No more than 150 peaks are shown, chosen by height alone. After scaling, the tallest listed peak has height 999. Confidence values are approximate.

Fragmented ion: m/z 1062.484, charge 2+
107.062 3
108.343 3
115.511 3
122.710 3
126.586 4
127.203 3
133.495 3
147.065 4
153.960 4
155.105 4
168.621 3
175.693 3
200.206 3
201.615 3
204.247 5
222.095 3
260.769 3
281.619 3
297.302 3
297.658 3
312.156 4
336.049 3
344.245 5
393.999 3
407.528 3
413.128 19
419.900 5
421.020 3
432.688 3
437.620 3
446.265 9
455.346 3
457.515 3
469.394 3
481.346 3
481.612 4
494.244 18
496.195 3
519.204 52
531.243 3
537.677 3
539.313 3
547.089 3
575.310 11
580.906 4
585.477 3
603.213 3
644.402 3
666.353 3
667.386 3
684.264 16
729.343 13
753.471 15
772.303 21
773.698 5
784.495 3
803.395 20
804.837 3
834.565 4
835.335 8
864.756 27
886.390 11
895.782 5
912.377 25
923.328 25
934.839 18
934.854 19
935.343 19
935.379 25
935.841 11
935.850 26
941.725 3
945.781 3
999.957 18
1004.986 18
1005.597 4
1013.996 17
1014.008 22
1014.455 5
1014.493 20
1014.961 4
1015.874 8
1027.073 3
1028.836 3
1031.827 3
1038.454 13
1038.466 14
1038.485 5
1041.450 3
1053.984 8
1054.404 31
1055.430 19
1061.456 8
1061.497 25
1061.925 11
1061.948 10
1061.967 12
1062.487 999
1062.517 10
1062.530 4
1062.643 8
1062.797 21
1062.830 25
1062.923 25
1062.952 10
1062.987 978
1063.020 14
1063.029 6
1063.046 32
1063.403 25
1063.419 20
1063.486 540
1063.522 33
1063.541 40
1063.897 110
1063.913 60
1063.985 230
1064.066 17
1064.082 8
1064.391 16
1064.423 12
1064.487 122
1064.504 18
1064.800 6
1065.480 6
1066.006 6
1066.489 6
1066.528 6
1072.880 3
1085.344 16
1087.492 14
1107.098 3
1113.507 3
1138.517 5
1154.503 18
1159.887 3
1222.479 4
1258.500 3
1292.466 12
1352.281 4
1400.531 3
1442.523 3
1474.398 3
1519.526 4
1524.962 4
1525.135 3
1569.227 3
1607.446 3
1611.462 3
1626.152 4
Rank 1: KFY(+79.97)PLEIDYGQDEEAVK [high]
Modified residues: phosphorylation on Y3; Elemental formula: C94H139N20O34P; Explained intensity: 26%; Bonds covered: 5 of 16; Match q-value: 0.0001; From protein: Poly [ADP-ribose] polymerase 1 (PARP1, P09874); Species: Homo sapiens; Measured neutral mass: 2122.953 Da; Residues whose order the peaks leave open: K1-Y3, P4-L5, E6-D8, Y9-D12, E14-K17
Annotated peaks:
446.265: y4
519.204: b3
575.310: y5
729.343: b5
803.395: y14^2+
1038.466: y9
1053.984: precursor-NH3^2+
1062.487: precursor^2+

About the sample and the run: In terms of species, the sample is from Homo sapiens. Conditions of this sample: strain: HEK293T; material: cell lysate; extract: TiO2 phosphopeptide enrichment. The protease here was trypsin.